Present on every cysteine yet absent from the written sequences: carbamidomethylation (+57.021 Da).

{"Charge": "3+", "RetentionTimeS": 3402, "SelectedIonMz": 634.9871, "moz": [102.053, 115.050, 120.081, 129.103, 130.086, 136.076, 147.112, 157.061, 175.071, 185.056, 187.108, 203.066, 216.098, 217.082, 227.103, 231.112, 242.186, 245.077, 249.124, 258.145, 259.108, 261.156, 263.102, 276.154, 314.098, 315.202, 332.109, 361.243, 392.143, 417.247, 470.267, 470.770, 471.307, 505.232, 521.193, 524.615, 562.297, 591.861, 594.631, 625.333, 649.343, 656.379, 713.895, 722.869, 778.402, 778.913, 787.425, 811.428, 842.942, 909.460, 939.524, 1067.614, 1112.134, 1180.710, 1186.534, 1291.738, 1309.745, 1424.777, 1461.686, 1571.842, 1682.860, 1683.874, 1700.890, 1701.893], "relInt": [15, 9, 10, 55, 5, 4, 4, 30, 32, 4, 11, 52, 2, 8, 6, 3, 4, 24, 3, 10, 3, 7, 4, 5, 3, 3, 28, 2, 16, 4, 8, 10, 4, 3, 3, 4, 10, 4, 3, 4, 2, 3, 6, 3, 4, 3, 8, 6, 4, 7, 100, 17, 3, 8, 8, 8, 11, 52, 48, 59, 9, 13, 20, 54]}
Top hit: SDEFDELKPELERPAK
Probability: 99%
Modifications: none | Chemical formula: C83H131N21O30 | Calculated monoisotopic mass: 1901.9371 Da | Matched intensity: 68% | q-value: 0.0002
Ions assigned: E immonium 102.053, F immonium 120.081, y1-18 129.103, y1-17 130.086, y1 147.112, a2 175.071, b2-18 185.056, b2 203.066, internal-DE-28 217.082, internal-PE 227.103, internal-LK 242.186, internal-DE 245.077, internal-FD 263.102, b3-18 314.098, y3 315.202, b3 332.109, internal-DEF 392.143, y8^2 470.267, y4 471.307, internal-FDEL 505.232, y13^3 524.615, internal-PELER 625.333, y8 939.524, y9 1067.614, y10 1180.710, y11-18 1291.738, y11 1309.745, y12 1424.777, y13 1571.842, y14-18 1682.860, y14-17 1683.874, y14 1700.890

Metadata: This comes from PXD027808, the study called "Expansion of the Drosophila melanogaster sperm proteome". The sample comes from Drosophila melanogaster. Sample conditions: strain: w1118; material: sperm from seminal vesicles; time: 7 days old; medium: cornmeal medium. Proteolytic enzyme: trypsin. Mass spectrometer: Q Exactive.